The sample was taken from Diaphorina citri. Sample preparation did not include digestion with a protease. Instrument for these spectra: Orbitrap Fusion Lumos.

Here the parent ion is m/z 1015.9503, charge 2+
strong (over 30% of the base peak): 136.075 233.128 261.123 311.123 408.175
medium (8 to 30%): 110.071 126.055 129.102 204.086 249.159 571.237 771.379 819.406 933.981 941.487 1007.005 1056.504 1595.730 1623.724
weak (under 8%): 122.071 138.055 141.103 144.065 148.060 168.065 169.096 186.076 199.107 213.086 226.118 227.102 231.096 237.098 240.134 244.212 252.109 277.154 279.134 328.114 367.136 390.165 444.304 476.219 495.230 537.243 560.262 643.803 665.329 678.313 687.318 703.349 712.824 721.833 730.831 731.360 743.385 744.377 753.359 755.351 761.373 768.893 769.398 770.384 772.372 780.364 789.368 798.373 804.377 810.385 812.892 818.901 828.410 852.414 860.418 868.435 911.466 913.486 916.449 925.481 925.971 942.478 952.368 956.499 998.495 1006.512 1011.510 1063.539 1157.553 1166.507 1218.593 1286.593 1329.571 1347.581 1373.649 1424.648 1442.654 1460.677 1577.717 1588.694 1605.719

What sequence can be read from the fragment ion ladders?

Given a precursor m/z of 1015.9503 and a charge of 2+, the neutral mass equals 2029.886 Da.

We read the y series from the C-terminus, starting from water plus a proton (19.018):
y1 148.060: +129.042 = E
y2 311.123: +163.063 = Y
y3 408.175: +97.052 = P
y4 571.237: +163.062 = Y
MH+ - last y ion: 1459.66 = a gap, not read here

b ions: N-terminus first, starting mass one proton (1.007):
b2 277.154: +276.147 = a gap that fits L/I + Y (order open)
b 771.379: +494.225 = a gap, not read here
b 828.410: +57.031 = G
b 941.487: +113.077 = L/I
b 1056.504: +115.017 = D
b 1157.553: +101.049 = T
b 1286.593: +129.040 = E
b 1460.677: +174.084 = maybe S + S
b 1623.724: +163.047 = Y
Whole peptide (MH+, less water) minus the last b ion: 389.16 = a gap, not read here

Together the steps give [276.147 Da][494.225 Da]GLDTE[174.084 Da]YPYE, with each open stretch written as its mass. Read L as L or I.

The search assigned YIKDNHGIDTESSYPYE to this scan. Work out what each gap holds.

276.147: YI, 276.147 by calculation
494.225: KDNH, 494.224 by calculation
174.084: SS, 174.064 by calculation
The whole peptide comes to 2029.891 Da, against 2029.886 measured.

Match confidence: very strong
Marked peaks:
408.18 → y3
233.13 → int YP-CO
261.12 → int YP
311.12 → y2
136.08 → imm(Y)
249.16 → a2
1623.72 → b14
771.38 → b6
110.07 → imm(H)
1056.50 → b9
571.24 → y4
1595.73 → a14
941.49 → b8
1605.72 → b14-H2O
828.41 → b7
1286.59 → b11
810.39 → b7-H2O
1442.65 → b13-H2O
390.17 → y3-H2O
743.39 → a6
1373.65 → b12
1460.68 → b13
913.49 → a8
721.83 → b13-H2O++
678.31 → b12-H2O++
730.83 → b13++
231.10 → int TE
687.32 → b12++
495.23 → int KDNH
148.06 → y1
277.15 → b2
753.36 → b6-H2O
643.80 → b11++
1157.55 → b10
213.09 → int TE-H2O
252.11 → int NH
367.14 → int DNH